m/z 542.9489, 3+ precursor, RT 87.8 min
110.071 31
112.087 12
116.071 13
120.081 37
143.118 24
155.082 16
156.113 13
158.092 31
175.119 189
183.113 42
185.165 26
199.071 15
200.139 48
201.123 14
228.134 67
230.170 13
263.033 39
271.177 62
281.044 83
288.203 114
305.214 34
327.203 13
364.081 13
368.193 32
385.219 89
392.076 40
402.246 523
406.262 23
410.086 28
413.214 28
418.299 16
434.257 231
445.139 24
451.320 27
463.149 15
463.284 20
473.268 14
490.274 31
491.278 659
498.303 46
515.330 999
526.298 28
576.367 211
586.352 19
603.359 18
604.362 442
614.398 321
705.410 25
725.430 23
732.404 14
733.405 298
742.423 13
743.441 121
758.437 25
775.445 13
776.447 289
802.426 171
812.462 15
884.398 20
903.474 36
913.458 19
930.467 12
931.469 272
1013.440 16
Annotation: 175.119 -> y1+ | 288.203 -> y2+ | 402.246 -> y3+ | 515.330 -> y4+ | 614.398 -> y5+ | 743.441 -> y6+ | 434.257 -> b1+ | 491.278 -> b2+ | 604.362 -> b3+ | 733.405 -> b4+ | 884.398 -> b5+ | 1013.440 -> b6+ | 158.092 -> y1-NH3+ | 271.177 -> y2-NH3+ | 385.219 -> y3-NH3+ | 498.303 -> y4-NH3+ | 725.430 -> y6-H2O+ | 473.268 -> b2-H2O+ | 586.352 -> b3-H2O+ | 406.262 -> a1+ | 463.284 -> a2+ | 576.367 -> a3+ | 705.410 -> a4+ | 200.139 -> int(IN-CO) | 228.134 -> int(IN) | 263.033 -> int(EC[Trioxidation]-H2O) | 281.044 -> int(EC[Trioxidation]) | 327.203 -> int(VIN) | 392.076 -> int(EC[Trioxidation]E-H2O) | 410.086 -> int(EC[Trioxidation]E) | 112.087 -> Imm-R-NH3 | 305.214 -> whole tag
Peptide: [TMTpro]-EGIEC[Trioxidation]EVINLR (prob. 0.90)
PTMs: a TMTpro tag on the N-terminus and trioxidation on C5
Theoretical neutral mass: 1625.8255 Da
Precursor mass error: -0.4 ppm
Share of listed intensity explained: 78%
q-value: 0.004
Precursor neutral mass: 1625.825 Da

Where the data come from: The sample was taken from Rattus norvegicus. Recorded for this sample: material: hippocampus; time: aged (70 weeks old at start); tmt mix: ethanol gavage and water gavage rats; fraction: 10. The proteins were cleaved with trypsin. MS instrument: Q Exactive HF.